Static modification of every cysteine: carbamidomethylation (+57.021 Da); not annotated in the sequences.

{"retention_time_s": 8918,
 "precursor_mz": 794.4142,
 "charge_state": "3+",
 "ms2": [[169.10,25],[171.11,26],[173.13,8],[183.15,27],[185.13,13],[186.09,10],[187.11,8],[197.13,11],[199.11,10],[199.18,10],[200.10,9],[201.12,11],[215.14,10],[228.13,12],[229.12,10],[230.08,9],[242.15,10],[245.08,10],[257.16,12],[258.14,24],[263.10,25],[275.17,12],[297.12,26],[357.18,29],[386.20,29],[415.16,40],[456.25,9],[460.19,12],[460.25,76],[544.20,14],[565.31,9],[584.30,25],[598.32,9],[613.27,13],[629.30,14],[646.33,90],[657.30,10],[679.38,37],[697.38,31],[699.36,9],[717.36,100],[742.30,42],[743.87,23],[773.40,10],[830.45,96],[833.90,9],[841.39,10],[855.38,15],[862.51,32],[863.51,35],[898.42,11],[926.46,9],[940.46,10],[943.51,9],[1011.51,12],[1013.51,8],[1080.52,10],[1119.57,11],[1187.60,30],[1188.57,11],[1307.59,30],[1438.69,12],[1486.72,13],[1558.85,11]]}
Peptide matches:
  GIADLAGVPTPAMDEILAWGQQK 90%
Chemical formula: C106H169N27O33S; Monoisotopic mass: 2380.2097 Da; Precursor error: +4.7 ppm; Bond coverage: 13 of 22; Observed mass: 2380.221 Da; Residues whose order the peaks leave open: G1-I2, L5-G7, P9-T10, P11-M13, D14-E15, G20-Q21, Q22-K23
Fragment annotation:
169.10,int PA
171.11,b(2)
185.13,int IA
186.09,int GQ
197.13,int VP
199.11,int PT
201.12,int DL-CO
228.13,int AGV
229.12,int DL
242.15,b(3)
245.08,int DE
257.16,y(2)-H2O
258.14,y(2)-NH3
275.17,y(2)
357.18,b(4)
386.20,y(3)-NH3
415.16,int PAMD
460.25,y(4)
544.20,int PAMDE
598.32,b(7)
613.27,int PTPAMD
629.30,y(5)-NH3
646.33,y(5)
679.38,b(8)-H2O
697.38,b(8)
717.36,y(6)
743.87,y(13)(2+)
830.45,y(7)
833.90,y(15)-H2O(2+)
1187.60,y(10)
1438.69,b(15)
1486.72,y(13)

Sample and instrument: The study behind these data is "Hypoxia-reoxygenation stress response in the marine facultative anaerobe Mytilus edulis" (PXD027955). Organism of origin: Mytilus edulis. Experimental condition: material: digestive gland mitochondria; extract: phosphoprotein enrichment; treatment: hypoxia-reoxygenation (10 min anoxia, 15 min reoxygenation). Digestion of the proteins employed trypsin. Measured on Q Exactive.